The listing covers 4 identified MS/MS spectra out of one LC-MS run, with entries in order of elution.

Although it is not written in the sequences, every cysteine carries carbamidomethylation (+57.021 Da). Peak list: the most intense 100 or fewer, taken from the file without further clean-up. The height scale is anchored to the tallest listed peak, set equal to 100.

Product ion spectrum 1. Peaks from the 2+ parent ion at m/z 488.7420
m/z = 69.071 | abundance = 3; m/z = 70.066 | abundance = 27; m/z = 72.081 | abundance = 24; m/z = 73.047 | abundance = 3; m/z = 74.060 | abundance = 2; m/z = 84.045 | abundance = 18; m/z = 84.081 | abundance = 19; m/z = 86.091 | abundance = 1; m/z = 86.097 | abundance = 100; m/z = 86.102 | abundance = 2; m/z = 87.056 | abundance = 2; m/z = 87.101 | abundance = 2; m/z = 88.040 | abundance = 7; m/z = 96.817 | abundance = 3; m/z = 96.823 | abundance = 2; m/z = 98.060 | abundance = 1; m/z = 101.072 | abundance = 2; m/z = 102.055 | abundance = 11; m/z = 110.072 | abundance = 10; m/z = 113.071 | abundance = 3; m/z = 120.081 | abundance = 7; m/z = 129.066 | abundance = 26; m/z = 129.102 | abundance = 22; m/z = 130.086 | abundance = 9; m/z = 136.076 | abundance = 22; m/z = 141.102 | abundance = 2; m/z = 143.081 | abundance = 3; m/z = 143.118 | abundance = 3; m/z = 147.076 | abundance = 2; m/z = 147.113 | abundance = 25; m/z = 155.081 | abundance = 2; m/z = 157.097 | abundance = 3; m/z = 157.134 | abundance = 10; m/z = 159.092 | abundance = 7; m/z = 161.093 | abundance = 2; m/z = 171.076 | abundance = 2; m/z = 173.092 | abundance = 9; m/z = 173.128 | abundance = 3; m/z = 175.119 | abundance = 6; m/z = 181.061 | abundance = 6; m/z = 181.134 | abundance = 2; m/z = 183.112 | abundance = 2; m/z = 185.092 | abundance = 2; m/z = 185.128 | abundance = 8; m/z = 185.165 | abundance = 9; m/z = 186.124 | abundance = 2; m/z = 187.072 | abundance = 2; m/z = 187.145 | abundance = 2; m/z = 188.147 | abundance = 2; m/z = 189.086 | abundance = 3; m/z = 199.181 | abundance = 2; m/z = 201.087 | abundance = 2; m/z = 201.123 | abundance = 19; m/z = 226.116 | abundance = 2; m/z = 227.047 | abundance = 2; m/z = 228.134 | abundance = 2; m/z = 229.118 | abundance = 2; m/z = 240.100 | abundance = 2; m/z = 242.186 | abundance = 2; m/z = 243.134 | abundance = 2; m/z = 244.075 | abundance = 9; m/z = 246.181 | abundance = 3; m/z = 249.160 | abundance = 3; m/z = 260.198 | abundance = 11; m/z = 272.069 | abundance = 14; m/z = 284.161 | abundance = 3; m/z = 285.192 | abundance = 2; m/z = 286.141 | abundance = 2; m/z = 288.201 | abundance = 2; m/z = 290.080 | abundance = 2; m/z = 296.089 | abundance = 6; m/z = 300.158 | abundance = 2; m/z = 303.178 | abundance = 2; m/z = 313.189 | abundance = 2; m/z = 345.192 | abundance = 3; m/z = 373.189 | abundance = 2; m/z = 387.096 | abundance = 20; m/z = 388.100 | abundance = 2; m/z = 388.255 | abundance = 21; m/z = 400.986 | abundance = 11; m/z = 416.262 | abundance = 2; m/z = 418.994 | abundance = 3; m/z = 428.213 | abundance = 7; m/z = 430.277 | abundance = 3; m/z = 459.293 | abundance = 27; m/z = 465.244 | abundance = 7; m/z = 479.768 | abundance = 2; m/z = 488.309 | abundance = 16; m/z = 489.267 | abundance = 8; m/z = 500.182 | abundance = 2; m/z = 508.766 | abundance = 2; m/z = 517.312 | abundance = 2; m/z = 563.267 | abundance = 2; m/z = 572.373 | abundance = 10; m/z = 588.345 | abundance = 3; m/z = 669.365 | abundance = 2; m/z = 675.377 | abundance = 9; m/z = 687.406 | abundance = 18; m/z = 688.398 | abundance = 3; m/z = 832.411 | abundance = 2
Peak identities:
y1 +K	147.11
y2 +I	260.20
y4 +GA	388.26
y5 +A	459.29
y6 +L	572.37
y7 +D	687.41
b2 +EC	290.08
y1-H2O	129.10
y1-NH3	130.09
y2-H2O	242.19
b2-H2O	272.07
b3-H2O	387.10
b4-H2O	500.18
a1	102.06
internal DLA	300.16
internal LAGA	313.19
immonium E-H2O	84.05
immonium K-NH3	84.08
immonium L/I	86.10
immonium D	88.04
immonium L/I 13C	87.10
b3-H2O 13C	388.10
Hits:
- ECDLAGAIK - 99%

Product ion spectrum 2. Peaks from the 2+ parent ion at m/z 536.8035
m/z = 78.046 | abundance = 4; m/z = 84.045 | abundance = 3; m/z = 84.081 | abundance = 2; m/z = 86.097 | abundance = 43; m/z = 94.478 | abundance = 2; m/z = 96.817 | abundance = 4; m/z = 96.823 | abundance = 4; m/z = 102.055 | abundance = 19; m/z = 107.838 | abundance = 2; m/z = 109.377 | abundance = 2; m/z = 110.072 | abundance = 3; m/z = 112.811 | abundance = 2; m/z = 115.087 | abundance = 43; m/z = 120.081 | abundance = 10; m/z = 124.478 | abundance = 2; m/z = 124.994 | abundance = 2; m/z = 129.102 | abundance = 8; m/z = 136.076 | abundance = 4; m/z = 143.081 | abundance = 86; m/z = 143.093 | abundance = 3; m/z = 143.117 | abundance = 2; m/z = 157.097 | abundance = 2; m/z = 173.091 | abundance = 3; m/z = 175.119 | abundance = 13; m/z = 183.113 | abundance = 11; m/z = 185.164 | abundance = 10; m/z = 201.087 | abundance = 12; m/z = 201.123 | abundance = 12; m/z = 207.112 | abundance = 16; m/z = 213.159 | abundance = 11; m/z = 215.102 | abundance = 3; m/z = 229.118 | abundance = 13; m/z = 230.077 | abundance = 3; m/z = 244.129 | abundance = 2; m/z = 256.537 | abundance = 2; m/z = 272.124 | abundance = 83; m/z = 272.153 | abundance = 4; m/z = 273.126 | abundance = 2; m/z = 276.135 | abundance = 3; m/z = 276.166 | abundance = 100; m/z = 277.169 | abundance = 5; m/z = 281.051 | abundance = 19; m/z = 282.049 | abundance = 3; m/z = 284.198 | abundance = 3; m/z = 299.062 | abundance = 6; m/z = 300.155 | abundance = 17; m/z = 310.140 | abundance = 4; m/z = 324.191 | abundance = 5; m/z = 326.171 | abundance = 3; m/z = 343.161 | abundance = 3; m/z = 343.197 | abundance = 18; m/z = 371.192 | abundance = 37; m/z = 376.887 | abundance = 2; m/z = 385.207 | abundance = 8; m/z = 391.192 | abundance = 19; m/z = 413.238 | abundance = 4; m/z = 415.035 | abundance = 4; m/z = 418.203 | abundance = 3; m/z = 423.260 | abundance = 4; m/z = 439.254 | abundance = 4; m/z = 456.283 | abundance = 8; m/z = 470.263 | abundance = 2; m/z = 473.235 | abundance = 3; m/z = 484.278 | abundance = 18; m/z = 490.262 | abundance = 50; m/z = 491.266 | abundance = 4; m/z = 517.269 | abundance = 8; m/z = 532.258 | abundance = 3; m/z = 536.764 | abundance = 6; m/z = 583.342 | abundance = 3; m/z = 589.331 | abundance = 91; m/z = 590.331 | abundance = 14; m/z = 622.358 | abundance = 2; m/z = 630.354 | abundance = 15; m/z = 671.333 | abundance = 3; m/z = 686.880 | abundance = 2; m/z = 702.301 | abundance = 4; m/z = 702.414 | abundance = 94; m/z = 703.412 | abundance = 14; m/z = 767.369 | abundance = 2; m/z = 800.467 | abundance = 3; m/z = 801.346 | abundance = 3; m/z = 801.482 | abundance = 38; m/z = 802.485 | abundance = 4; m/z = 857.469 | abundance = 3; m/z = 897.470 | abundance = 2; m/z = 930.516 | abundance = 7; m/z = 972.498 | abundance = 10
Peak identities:
y1 +R	175.12
y2 +T	276.17
y3 +D	391.19
y4 +V	490.26
y5 +V	589.33
y6 +L	702.41
y7 +V	801.48
y8 +E	930.52
b2 +AA	143.08
b3 +E	272.12
b4 +V	371.19
b5 +L	484.28
b6 +V	583.34
y4-NH3	473.24
y6-NH3²⁺	343.20
a2	115.09
a3	244.13
a5	456.28
internal AE-CO	173.09
internal VL-CO	185.16
internal AE	201.09
internal EV-CO	201.12
internal VL	213.16
internal VD	215.10
internal EV	229.12
internal AEV	300.16
internal AEVL	413.24
immonium E-H2O	84.05
immonium L/I	86.10
immonium E	102.06
b3 13C	273.13
y2 13C	277.17
y4 13C	491.27
y5 13C	590.33
y6 13C	703.41
y7 13C	802.49
Hits:
- AAEVLVVDTR - 99%

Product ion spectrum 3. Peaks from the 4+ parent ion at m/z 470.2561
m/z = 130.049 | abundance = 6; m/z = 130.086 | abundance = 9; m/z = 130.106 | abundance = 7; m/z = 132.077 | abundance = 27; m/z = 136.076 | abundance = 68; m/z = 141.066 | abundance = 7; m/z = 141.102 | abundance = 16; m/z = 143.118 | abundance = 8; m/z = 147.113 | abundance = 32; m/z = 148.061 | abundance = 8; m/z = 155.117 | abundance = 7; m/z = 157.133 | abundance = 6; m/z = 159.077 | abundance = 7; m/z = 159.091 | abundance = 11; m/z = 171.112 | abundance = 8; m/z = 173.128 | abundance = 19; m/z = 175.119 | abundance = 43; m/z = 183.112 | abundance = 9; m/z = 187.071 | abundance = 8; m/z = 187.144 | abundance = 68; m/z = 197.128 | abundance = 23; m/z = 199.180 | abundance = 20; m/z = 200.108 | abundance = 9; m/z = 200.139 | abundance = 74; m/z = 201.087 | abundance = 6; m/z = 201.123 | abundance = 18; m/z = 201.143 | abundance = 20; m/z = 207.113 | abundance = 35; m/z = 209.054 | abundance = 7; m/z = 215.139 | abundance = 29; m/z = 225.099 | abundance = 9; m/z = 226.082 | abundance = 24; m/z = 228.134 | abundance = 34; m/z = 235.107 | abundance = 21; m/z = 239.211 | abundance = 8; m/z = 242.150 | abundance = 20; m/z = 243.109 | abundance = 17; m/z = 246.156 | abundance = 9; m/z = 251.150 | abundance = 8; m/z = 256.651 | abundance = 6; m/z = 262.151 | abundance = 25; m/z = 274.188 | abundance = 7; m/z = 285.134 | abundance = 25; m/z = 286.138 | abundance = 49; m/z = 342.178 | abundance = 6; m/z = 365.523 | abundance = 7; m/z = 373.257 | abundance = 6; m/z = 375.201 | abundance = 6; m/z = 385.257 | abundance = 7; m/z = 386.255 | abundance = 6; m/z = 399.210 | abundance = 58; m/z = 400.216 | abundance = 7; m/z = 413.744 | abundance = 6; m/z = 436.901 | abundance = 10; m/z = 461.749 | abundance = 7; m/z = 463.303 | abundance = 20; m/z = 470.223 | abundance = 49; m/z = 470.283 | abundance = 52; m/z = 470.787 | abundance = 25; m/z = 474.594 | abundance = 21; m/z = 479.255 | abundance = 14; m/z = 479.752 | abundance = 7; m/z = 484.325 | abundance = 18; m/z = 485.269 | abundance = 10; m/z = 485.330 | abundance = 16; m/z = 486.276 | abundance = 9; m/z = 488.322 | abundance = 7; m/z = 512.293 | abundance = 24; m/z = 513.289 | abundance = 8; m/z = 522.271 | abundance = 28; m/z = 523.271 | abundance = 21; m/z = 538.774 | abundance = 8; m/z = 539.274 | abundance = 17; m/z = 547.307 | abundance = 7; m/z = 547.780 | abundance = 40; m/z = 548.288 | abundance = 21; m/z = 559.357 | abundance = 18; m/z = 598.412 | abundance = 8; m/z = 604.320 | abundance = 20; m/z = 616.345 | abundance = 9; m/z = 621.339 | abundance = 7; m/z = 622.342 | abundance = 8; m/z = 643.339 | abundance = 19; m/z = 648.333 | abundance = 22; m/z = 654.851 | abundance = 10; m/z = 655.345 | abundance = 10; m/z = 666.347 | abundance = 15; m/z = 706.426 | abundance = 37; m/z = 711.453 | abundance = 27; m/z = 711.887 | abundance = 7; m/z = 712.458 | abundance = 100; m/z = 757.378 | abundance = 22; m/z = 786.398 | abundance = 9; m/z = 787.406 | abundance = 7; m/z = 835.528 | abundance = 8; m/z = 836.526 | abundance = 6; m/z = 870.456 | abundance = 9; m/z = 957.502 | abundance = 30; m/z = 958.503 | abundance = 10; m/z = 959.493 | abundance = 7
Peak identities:
y1 +R	175.12
y2 +S	262.15
y3 +H	399.21
y3²⁺	200.11
y4 +L	512.29
y4²⁺	256.65
y5 +M	643.34
y6 +N	757.38
y7 +L	870.46
y8 +S	957.50
y8²⁺	479.26
y9²⁺ +H	547.78
y9³⁺	365.52
y10²⁺ +L	604.32
y11²⁺ +T	654.85
y11³⁺	436.90
y12³⁺ +L	474.59
b2 +NQ	243.11
y9-H2O²⁺	538.77
b2-H2O	225.10
b2-NH3	226.08
y3 13C	400.22
y8²⁺ 13C	479.75
y8 13C	958.50
Hits:
- NQTLLTLHSLNMLHSR - 99%

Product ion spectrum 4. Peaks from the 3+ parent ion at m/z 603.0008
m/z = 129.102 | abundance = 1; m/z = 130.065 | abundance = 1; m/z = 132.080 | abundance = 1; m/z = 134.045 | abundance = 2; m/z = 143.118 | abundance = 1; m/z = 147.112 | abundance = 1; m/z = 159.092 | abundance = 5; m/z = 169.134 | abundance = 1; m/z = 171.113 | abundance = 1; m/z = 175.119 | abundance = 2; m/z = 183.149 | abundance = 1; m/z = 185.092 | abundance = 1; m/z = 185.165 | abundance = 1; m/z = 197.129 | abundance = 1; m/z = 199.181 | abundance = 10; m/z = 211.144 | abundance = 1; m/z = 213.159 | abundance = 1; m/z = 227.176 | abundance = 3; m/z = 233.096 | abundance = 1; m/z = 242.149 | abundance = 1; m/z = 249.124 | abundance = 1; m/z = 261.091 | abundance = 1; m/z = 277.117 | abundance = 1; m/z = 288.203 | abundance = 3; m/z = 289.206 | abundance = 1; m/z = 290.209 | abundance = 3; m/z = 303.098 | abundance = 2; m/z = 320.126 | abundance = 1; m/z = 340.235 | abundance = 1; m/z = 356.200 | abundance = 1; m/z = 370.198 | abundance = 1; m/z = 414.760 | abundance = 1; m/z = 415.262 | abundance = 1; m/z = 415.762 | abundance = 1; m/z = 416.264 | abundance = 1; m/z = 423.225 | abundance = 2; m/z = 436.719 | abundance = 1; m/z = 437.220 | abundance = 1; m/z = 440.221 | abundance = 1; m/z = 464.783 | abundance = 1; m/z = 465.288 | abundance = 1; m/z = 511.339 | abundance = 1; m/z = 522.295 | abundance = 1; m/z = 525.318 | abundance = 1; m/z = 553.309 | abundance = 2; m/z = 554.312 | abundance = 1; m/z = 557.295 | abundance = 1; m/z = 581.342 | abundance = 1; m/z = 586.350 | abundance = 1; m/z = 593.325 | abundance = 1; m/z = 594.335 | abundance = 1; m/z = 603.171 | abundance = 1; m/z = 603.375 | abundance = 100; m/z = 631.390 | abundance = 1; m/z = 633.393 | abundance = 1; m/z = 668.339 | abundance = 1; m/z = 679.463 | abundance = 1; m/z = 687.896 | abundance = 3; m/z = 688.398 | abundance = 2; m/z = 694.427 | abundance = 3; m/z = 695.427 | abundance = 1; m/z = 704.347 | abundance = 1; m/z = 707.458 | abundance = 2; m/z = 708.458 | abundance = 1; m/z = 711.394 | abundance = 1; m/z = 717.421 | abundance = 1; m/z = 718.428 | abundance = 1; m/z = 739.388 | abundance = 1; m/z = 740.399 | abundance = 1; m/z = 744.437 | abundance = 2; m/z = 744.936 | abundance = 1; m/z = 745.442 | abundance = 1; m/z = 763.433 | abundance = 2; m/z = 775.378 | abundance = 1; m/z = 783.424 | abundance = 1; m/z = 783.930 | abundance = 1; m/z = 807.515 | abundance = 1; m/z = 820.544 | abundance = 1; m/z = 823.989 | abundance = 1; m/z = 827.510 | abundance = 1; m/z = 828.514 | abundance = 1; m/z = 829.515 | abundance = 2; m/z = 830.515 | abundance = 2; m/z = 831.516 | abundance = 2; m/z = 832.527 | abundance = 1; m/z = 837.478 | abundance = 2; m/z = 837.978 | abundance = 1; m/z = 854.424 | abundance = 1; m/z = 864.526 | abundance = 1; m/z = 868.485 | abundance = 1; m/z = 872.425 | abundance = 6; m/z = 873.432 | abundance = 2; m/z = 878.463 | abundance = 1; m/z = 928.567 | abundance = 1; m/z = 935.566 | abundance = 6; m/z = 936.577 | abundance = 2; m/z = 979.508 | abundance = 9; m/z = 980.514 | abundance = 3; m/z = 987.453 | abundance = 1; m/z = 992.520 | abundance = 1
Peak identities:
y1 +D	134.05
y2 +W	320.13
y5 +RDL	704.35
y6 +A	775.38
y7 +P	872.43
y7²⁺	436.72
y8 +D	987.45
y13²⁺	783.42
y15²⁺ +GI	868.49
b3 +AGI	242.15
b5 +IR	511.34
b7 +PV	707.46
b8 +L	820.54
b9 +D	935.57
b13²⁺	687.90
b14²⁺ +L	744.44
b15²⁺ +W	837.48
y7-H2O	854.42
a7	679.46
internal PVLDP	522.30
internal PARDL	553.31
internal PARDLW	739.39
immonium W	159.09
y7²⁺ 13C	437.22
internal PARDL 13C	554.31
b13²⁺ 13C	688.40
b7 13C	708.46
b14²⁺ 13C	744.94
b14²⁺ 13C2	745.44
y13²⁺ 13C	783.93
b15²⁺ 13C	837.98
y7 13C	873.43
b9 13C	936.58
Hits:
- AGIIRPVLDPARDLWD - 99%

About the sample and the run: The material is from Escherichia coli. Conditions of this sample: strain: K-12; material: cell pellet; medium: M9 minimal medium with glucose. Proteolysis was carried out with trypsin. MS/MS on Q Exactive Plus, fragmentation by HCD.